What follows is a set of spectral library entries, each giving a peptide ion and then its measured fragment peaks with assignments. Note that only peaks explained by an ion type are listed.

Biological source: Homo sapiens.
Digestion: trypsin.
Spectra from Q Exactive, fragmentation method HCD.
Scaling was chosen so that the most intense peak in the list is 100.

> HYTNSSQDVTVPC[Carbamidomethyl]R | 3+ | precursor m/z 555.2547
m_z 136.075 i 18 annotation imm Y
m_z 173.128 i 11 annotation VT-CO internal
m_z 175.119 i 20 annotation y1
m_z 201.122 i 7 annotation VT internal
m_z 216.603 i 9 annotation y3 2+
m_z 244.091 i 8 annotation QD internal
m_z 273.134 i 16 annotation a2
m_z 293.124 i 8 annotation b5-H2O 2+
m_z 301.128 i 40 annotation b2
m_z 402.180 i 9 annotation b3
m_z 415.174 i 33 annotation y3-NH3
m_z 432.201 i 75 annotation y3
m_z 516.219 i 13 annotation b4
m_z 531.266 i 27 annotation y4
m_z 585.240 i 16 annotation b5-H2O
m_z 603.251 i 16 annotation b5
m_z 632.317 i 100 annotation y5
m_z 672.274 i 15 annotation b6-H2O
m_z 690.284 i 9 annotation b6
m_z 731.386 i 16 annotation y6
m_z 846.409 i 25 annotation y7
m_z 933.366 i 37 annotation b8
m_z 1115.470 i 8 annotation b10-H2O
Confidence: almost certain

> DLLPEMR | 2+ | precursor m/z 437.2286
m_z 70.065 i 16 annotation imm P
m_z 86.097 i 72 annotation imm L/I
m_z 158.092 i 3 annotation y1-NH3
m_z 175.118 i 18 annotation y1
m_z 201.123 i 100 annotation a2
m_z 227.102 i 8 annotation PE internal
m_z 229.117 i 40 annotation b2
m_z 266.631 i 19 annotation y4 2+
m_z 289.132 i 5 annotation y2-NH3
m_z 306.158 i 31 annotation y2
m_z 515.225 i 7 annotation y4-NH3
m_z 532.253 i 70 annotation y4
m_z 645.338 i 18 annotation y5
Confidence: highly likely